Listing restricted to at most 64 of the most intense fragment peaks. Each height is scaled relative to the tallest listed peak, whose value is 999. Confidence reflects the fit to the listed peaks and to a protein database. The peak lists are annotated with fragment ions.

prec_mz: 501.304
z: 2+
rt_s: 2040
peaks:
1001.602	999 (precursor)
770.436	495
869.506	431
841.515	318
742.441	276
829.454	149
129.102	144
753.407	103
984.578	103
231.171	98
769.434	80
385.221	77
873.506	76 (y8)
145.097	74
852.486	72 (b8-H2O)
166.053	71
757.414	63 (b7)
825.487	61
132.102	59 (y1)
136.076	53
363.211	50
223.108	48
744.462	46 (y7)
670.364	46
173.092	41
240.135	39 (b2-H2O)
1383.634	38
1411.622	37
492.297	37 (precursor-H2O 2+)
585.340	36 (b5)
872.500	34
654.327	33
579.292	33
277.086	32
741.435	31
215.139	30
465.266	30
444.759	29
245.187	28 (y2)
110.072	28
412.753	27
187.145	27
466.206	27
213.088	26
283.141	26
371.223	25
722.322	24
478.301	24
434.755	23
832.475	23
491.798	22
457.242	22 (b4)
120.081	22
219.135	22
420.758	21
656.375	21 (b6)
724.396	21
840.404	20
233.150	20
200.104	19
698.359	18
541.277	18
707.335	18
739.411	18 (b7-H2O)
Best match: KEQAKATLL
Confidence: fairly high, 90%
Other possibilities: none close
Molecular formula: C44H80N12O14; Calculated mass: 1000.5917 Da; Intensity explained: 30%; Bonds covered: 7 of 8; Precursor neutral mass: 1000.593 Da; Residues the ladder does not order: Q3-A4

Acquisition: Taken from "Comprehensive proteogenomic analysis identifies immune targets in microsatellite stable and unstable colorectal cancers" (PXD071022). The sample comes from Homo sapiens. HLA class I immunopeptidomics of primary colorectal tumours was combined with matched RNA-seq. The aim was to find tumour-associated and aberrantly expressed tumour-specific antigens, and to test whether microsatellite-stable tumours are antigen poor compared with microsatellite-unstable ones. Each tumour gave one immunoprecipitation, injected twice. Digestion protocol: none (no protease). The mass spectrometer was Orbitrap Ascend.